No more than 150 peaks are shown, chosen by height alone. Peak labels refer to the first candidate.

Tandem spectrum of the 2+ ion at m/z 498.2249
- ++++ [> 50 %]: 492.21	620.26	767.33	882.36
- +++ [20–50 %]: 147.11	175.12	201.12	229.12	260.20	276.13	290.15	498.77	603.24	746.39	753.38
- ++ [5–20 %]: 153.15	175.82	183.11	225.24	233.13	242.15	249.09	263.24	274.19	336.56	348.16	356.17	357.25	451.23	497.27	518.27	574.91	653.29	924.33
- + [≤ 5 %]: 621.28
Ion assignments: {"175.12": "y1+", "201.12": "a2+", "229.12": "b2+", "276.13": "int FQ", "290.15": "y2+", "492.21": "y4+", "603.24": "y5-NH3+", "620.26": "y5+", "767.33": "y6+", "882.36": "y7+"}
Candidates:
#1 LDFQSDDR: 99%
Chemical formula: C41H62N12O17; Monoisotopic mass: 994.4356 Da; Matched intensity: 59%; Backbone bonds with an ion: 6 of 7; Measured neutral mass: 994.435 Da

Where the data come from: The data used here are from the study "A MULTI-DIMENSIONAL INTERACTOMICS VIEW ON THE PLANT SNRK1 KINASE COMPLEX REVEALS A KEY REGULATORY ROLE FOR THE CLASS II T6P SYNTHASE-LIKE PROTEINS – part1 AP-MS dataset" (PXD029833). Taxonomy: Arabidopsis thaliana. The protein sample was treated with trypsin for digestion.